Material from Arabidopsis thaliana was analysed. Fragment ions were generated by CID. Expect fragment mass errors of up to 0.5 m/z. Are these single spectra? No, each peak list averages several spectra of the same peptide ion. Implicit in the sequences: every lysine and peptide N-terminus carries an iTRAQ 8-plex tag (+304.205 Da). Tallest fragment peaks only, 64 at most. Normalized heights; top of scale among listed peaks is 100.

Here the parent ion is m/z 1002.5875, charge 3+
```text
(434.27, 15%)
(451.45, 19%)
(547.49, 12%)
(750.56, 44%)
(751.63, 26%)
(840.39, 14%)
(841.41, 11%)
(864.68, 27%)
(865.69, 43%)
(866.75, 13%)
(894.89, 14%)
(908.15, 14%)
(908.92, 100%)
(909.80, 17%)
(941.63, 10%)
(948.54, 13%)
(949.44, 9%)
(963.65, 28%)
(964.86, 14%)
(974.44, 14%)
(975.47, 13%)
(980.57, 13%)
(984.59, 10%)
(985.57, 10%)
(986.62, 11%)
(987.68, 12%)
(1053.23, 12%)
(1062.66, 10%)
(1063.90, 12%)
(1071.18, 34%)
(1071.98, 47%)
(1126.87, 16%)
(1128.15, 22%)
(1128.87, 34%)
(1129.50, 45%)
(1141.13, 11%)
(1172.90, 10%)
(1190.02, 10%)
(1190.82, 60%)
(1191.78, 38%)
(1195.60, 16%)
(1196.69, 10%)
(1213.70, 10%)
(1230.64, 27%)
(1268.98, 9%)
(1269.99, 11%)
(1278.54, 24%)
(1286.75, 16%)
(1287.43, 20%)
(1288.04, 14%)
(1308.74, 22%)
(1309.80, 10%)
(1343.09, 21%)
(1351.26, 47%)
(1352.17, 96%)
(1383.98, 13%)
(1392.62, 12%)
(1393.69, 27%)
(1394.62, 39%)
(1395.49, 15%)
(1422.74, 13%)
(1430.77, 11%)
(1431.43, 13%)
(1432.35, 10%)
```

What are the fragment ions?
451.45: y1 +K
750.56: y3 +WL
865.69: y4 +D
980.57: y5 +D
1190.82: y7 +PL
1071.98: y13 2+
1230.64: y16 2+ +GFI
1286.75: y17 2+ +I
864.68: b5
1126.87: b7 +VY
1383.98: b10 +SIG
908.92: b11 2+ +K
1071.18: b14 2+ +PLD
1278.54: b17 2+ +DWL
963.65: b6 or y5-NH3
866.75: y4 13C
1191.78: y7 13C

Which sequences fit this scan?
EIGFIVYSIGKPLDDWLK
Match probability: 0.99
Alternatives: none found

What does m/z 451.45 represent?
For m/z 451.45, the assignment is y1: the last residue (K), charge 1+.

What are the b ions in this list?
b5, b7, b10, b11, b14 and b17.